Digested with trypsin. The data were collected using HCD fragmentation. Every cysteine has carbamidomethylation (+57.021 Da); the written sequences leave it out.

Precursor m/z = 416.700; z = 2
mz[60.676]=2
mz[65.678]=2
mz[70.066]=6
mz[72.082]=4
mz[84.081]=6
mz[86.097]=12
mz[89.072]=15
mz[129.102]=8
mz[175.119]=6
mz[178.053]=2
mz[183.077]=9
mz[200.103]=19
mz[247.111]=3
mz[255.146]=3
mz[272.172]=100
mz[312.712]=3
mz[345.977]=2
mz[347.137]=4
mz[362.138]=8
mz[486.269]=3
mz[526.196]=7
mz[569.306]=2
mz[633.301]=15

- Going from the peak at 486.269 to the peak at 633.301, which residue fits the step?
  The spacing comes out at 147.032. That corresponds to methionine (M) with oxidation, residue mass 147.035.

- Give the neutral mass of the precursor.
  The expression (m/z − 1.00728) × 2 evaluates to 831.385 Da.

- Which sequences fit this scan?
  {"AQM[Oxidation]VDPR": "strong"}

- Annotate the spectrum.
  70.07 imm P | 72.08 imm V | 175.12 y1 | 183.08 b2-NH3 | 200.10 b2 | 247.11 internal-M[Oxidation]V | 255.15 y2-NH3 | 272.17 y2 | 347.14 b3 | 362.14 internal-M[Oxidation]VD | 486.27 y4 | 569.31 y5-CH4SO | 633.30 y5

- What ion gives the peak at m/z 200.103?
  The peak at m/z 200.103 is assigned to b2, which represents the first 2 residues (AQ), charge 1+.

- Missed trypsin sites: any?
  Count: 0.